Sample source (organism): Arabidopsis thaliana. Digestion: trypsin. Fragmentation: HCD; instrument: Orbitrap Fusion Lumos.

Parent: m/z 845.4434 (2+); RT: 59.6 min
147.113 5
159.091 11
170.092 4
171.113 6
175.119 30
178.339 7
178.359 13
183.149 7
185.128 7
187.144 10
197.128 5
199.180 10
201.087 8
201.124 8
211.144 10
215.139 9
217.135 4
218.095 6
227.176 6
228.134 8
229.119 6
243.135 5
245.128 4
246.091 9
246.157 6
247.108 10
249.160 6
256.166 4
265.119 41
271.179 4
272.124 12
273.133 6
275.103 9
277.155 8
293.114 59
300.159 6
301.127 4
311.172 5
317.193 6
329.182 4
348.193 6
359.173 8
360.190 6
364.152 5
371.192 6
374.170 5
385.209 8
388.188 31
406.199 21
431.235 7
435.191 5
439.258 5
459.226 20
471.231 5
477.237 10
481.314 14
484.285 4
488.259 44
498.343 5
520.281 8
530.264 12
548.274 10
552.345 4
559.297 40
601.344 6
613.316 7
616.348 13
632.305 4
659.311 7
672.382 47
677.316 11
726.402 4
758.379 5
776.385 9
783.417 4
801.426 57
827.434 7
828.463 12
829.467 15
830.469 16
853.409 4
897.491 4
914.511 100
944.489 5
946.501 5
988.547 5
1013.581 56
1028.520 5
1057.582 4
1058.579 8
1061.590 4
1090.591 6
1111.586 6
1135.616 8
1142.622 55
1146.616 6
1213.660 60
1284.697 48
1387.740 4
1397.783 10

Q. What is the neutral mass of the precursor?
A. A neutral mass of 1688.872 Da follows from (m/z − 1.00728) × 2.

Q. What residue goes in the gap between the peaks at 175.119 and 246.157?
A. A difference of 71.038 is observed; it matches alanine (A), residue mass 71.037.

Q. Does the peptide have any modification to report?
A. No modification to report.

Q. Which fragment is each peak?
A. 175.119 [y1+], 246.157 [y2+], 317.193 [y3+], 431.235 [y4+], 488.259 [y5+], 559.297 [y6+], 672.382 [y7+], 801.426 [y8+], 914.511 [y9+], 1013.581 [y10+], 1142.622 [y11+], 1213.660 [y12+], 1284.697 [y13+], 1397.783 [y14+], 293.114 [b2+], 406.199 [b3+], 477.237 [b4+], 548.274 [b5+], 677.316 [b6+], 776.385 [b7+], 471.231 [y5-NH3+], 783.417 [y8-H2O+], 897.491 [y9-NH3+], 275.103 [b2-H2O+], 388.188 [b3-H2O+], 459.226 [b4-H2O+], 530.264 [b5-H2O+], 659.311 [b6-H2O+], 758.379 [b7-H2O+], 265.119 [a2+], 520.281 [a5+], 185.128 [internal-LA], 201.087 [internal-AE], 201.124 [internal-EV-CO], 215.139 [internal-LE-CO], 229.119 [internal-EV], 243.135 [internal-LE], 249.160 [internal-YL-CO], 256.166 [internal-LAA], 272.124 [internal-AAE], 277.155 [internal-YL], 300.159 [internal-AEV], 348.193 [internal-YLA], 371.192 [internal-AAEV], 385.209 [internal-LAAE]

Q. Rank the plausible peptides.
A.
* EYLAAEVLELAGNAAR, probability 0.99

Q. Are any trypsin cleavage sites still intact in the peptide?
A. Zero.